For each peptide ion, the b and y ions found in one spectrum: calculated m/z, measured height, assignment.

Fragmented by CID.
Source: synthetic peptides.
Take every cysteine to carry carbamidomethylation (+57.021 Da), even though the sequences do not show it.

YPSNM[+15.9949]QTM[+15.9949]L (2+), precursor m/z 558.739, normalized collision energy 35
261.123	133	b2
279.137	599	y2
348.155	133	b3
380.185	466	y3
462.198	266	b4
508.244	333	y4
609.234	266	b5
737.292	599	b6
769.322	200	y6
838.340	732	b7
856.354	67	y7
985.375	999	b8

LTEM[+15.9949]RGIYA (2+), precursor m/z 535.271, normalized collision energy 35
215.139	50	b2
253.118	519	y2
344.182	10	b3
409.215	50	b7++
428.205	90	y7++
478.729	120	y8++
490.747	999	b8++
491.217	240	b4
579.325	10	y5
647.318	20	b5
704.340	70	b6
726.360	80	y6
817.424	799	b7
855.403	150	y7
956.451	10	y8
980.487	20	b8

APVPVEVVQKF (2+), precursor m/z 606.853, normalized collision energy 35
268.166	160	b3
294.181	60	y2
422.240	20	y3
464.287	30	b5
473.274	230	y8++
521.308	50	y4
522.808	240	y9++
524.313	40	b10++
571.334	50	y10++
593.329	30	b6
620.377	30	y5
692.398	50	b7
749.419	50	y6
791.466	80	b8
848.488	30	y7
919.525	160	b9
945.540	999	y8
1044.609	70	y9
1047.620	20	b10

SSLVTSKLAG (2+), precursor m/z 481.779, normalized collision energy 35
147.076	60	y2
175.071	20	b2
260.160	20	y3
288.155	120	b3
352.203	10	b7++
387.224	370	b4
388.255	130	y4
394.747	150	y8++
408.745	110	b8++
438.263	40	y9++
444.263	999	b9++
475.287	140	y5
488.271	30	b5
575.304	40	b6
576.335	629	y6
675.404	270	y7
703.398	70	b7
788.488	90	y8
816.483	320	b8
887.520	20	b9

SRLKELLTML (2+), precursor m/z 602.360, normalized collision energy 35
244.140	50	b2
263.142	160	y2
357.224	60	b3
364.190	90	y3
420.769	130	b7++
424.252	10	y7++
471.293	999	b8++
477.274	40	y4
480.794	170	y8++
485.319	160	b4
536.813	699	b9++
558.844	90	y9++
590.358	20	y5
614.362	90	b5
719.401	20	y6
727.446	200	b6
840.530	559	b7
847.496	30	y7
941.578	270	b8
960.580	70	y8
1072.618	30	b9